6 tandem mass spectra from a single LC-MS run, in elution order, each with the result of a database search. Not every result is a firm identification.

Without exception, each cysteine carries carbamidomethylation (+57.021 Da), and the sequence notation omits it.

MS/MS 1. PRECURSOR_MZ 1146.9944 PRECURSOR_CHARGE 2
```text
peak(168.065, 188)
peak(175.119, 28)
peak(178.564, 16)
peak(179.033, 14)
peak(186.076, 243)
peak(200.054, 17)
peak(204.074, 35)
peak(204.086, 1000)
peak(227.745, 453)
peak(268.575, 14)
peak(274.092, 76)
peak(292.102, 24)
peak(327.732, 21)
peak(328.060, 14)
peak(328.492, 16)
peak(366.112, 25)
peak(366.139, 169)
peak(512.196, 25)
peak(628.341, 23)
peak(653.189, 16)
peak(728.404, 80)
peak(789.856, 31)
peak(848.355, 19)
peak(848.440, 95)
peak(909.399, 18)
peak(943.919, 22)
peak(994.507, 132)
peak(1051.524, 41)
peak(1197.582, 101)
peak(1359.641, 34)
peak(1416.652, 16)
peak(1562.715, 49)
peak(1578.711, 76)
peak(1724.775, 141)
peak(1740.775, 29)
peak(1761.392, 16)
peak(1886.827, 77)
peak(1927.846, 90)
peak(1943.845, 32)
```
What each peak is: none
ID: unassigned

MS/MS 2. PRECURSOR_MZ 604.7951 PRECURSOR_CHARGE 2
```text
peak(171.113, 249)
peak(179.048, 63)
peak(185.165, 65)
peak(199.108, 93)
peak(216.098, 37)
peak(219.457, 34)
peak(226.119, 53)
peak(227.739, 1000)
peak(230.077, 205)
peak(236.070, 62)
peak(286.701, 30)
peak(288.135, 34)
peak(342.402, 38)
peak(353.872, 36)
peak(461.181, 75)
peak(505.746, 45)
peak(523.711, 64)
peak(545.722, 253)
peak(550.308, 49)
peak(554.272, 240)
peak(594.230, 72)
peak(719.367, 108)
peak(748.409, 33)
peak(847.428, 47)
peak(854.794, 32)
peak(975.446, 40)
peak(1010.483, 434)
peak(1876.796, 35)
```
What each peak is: none
ID: unknown

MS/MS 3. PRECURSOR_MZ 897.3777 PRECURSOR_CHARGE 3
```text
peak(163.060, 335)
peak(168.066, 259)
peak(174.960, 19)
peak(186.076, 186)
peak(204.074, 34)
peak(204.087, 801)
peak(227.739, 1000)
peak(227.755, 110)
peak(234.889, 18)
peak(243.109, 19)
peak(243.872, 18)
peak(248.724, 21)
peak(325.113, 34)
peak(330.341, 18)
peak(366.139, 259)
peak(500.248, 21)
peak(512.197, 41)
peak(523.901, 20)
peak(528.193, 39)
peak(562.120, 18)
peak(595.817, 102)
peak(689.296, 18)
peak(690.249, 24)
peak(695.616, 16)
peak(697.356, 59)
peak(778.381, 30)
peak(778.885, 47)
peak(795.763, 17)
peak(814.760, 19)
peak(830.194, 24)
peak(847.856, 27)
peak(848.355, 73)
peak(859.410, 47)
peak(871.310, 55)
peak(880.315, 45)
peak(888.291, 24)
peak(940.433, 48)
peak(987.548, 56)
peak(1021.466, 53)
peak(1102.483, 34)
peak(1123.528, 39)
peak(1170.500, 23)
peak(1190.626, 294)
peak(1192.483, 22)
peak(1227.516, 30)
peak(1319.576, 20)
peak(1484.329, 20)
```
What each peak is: none
ID: none found

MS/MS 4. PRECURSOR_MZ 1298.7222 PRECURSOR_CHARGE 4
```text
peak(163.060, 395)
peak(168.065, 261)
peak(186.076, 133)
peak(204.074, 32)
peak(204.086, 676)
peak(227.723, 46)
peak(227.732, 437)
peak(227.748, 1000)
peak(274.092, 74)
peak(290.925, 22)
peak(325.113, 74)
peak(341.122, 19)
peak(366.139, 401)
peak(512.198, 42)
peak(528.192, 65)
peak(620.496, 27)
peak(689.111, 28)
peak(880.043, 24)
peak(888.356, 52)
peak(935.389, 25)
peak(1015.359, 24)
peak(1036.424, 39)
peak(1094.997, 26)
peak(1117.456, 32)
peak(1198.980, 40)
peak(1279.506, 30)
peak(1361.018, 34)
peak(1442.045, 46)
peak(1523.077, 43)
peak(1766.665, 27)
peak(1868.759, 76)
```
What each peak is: none
ID: unidentified

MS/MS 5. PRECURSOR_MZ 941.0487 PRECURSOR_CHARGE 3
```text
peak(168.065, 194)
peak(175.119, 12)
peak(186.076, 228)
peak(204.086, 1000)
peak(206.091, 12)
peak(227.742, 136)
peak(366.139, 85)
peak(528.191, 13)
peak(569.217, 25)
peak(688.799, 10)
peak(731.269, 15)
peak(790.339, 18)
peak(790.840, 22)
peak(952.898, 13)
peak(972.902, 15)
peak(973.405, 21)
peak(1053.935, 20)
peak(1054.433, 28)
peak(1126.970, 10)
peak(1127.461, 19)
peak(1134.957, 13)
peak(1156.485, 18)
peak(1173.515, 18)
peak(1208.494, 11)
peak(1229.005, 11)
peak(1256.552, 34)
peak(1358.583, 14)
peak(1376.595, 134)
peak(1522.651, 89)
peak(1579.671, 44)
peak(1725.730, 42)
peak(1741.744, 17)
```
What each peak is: none
ID: unknown

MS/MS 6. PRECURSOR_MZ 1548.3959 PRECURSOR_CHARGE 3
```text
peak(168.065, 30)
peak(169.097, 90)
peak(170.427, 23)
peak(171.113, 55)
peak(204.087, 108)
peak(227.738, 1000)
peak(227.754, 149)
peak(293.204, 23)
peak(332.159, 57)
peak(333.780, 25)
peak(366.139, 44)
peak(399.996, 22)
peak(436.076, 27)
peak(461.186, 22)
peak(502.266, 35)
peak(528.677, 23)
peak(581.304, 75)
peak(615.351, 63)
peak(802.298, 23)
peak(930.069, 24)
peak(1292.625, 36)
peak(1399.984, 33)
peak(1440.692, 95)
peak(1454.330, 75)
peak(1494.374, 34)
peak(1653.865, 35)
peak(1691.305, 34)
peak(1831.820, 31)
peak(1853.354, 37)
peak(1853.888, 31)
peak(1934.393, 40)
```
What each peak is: none
ID: no peptide assigned

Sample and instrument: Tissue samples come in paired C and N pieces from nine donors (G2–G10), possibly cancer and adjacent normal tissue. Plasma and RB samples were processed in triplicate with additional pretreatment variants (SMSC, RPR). Enzyme: trypsin. Acquired with HCD fragmentation.